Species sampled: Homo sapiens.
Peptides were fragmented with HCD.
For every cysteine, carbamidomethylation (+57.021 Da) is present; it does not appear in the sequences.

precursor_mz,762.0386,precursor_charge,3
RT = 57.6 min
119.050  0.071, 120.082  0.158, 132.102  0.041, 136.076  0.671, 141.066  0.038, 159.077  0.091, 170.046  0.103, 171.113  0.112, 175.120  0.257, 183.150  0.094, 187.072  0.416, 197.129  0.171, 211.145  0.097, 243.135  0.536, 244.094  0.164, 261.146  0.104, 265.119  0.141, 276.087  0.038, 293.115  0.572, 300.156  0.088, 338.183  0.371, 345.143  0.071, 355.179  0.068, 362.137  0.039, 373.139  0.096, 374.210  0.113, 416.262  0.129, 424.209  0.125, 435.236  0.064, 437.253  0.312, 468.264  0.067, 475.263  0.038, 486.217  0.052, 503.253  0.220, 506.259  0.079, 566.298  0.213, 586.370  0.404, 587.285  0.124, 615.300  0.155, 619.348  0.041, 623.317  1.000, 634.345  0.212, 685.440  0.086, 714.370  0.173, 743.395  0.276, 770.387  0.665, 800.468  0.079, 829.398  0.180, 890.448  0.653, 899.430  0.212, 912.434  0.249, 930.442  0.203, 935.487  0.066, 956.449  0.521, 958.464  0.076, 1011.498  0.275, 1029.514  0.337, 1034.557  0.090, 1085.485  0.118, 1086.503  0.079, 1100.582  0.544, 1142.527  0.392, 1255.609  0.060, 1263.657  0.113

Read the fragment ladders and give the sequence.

The precursor, m/z 762.0386 with charge state 3+, has neutral mass 2283.094 Da.

The y series is read from the C-terminus and starts from water plus a proton (19.018):
y1 175.120: +156.102 = R
y2 338.183: +163.063 = Y
y3 437.253: +99.070 = V
y4 566.298: +129.045 = E
y5 623.317: +57.019 = G
y6 770.387: +147.070 = F
y7 899.430: +129.043 = E
y8 956.449: +57.019 = G
y9 1085.485: +129.036 = E
y11 1255.609: +170.124 = a gap (could be A + V, or G + L/I, in either order)
What remains between the final y ion and the whole peptide (MH+)? 1028.49 = unidentified residues

Take a proton (1.007) as the start and read the b series from the N-terminus:
b(n) 355.179: +354.172 = unidentified residues
b(n) 468.264: +113.085 = L/I
b(n) 615.300: +147.036 = M(+15.99)
b(n) 714.370: +99.070 = V
b(n) 829.398: +115.028 = D
b(n) 930.442: +101.044 = T
b(n) 1029.514: +99.072 = V

So far the sequence reads <354.172>LM[+15.9949]VDTV<170.124>EGEFGEVYR, with masses in place of the unread parts. Leu and Ile weigh the same, so both are written L.

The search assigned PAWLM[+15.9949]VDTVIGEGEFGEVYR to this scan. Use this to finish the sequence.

354.172 Da is PAW, whose residues add up to 354.169.
170.124 Da is IG, whose residues add up to 170.106.
The peptide's calculated mass is 2283.088 Da.

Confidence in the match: 99%
Explained peaks: 623.317 -> y5 | 136.076 -> imm. Y | 770.387 -> y6 | 956.449 -> y8 | 187.072 -> internal-GE | 1142.527 -> y10 | 338.183 -> y2 | 1029.514 -> b9 | 437.253 -> y3 | 1011.498 -> b9-H2O | 175.120 -> y1 | 912.434 -> b8-H2O | 566.298 -> y4 | 899.430 -> y7 | 930.442 -> b8 | 829.398 -> b7 | 714.370 -> b6 | 244.094 -> internal-GEG | 120.082 -> imm. F | 615.300 -> b5 | 1085.485 -> y9 | 171.113 -> internal-IG | 373.139 -> internal-GEGE | 159.077 -> internal-GE-CO | 300.156 -> internal-IGE | 355.179 -> b3 | 468.264 -> b4 | 1255.609 -> y11